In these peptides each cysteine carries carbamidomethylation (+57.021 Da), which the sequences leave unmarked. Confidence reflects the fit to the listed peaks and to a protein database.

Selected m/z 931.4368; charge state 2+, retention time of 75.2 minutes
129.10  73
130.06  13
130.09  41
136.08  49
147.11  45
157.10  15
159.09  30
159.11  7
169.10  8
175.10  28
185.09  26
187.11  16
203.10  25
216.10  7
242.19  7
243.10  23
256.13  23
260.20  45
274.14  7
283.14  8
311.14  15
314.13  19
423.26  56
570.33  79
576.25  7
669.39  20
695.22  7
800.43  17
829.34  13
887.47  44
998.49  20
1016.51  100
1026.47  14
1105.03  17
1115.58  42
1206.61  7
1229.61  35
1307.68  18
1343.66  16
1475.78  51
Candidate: TTSDNNNVESMVFYLK (confident, 99%)
Monoisotopic mass: 1860.8564 Da
Error: +1.4 ppm
Bonds covered: 12 of 15
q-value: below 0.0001
Species: Dreissena polymorpha
Identified fragments:
- y8, 1016.51
- y4, 570.33
- y1-H2O, 129.10
- y3, 423.26
- imm Y, 136.08
- y1, 147.11
- y2, 260.20
- y7, 887.47
- y9, 1115.58
- y1-NH3, 130.09
- y10, 1229.61
- a2, 175.10
- b2-H2O, 185.09
- b2, 203.10
- y8-H2O, 998.49
- y5, 669.39
- y6, 800.43
- y11, 1343.66
- int(FY), 311.14
- int(FY-CO), 283.14
- y2-H2O, 242.19

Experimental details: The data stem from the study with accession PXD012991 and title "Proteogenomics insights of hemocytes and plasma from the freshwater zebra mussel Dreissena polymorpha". organism=Dreissena polymorpha. The digestion used trypsin. Instrument: Q Exactive.